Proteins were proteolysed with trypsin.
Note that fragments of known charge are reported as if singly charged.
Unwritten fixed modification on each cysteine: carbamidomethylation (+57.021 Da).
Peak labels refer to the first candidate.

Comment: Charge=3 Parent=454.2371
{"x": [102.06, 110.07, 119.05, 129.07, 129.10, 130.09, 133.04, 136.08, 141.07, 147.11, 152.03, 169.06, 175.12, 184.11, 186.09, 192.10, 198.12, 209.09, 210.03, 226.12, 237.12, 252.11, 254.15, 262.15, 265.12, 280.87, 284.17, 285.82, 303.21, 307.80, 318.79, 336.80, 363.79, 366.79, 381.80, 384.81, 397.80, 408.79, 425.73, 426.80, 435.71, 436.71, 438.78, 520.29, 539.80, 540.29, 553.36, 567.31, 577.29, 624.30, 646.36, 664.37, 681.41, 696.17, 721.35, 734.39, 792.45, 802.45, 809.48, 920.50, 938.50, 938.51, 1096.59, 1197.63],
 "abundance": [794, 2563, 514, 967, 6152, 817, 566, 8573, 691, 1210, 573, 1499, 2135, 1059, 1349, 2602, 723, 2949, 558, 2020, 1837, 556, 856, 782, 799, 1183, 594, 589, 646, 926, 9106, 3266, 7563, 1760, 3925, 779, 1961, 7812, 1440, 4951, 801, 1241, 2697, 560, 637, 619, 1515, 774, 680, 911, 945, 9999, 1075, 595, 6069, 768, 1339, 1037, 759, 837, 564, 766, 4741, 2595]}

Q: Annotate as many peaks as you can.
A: 175.12 y1 +R, 303.21 y2 +K, 553.36 y4 +HL, 681.41 y5 +Q, 809.48 y6 +Q, 938.51 y7 +E, 520.29 y8(2+) +T, 1096.59 y9 +G, 1197.63 y10 +T, 265.12 b2 +YT, 792.45 y6-NH3, 920.50 y7-H2O, 539.80 y9-H2O(2+), 540.29 y9-NH3(2+), 237.12 a2, 102.06 immonium E, 110.07 immonium H, 136.08 immonium Y

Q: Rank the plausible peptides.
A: YTGTEQQHLKR
ID confidence: 99%

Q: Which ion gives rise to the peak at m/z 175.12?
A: That's y1 at m/z 175.12, in other words the last residue (R), charge 1+.

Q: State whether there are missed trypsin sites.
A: 1: after K10.

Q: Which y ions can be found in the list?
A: y1, y2, y4, y5, y6, y7, y8, y9 and y10.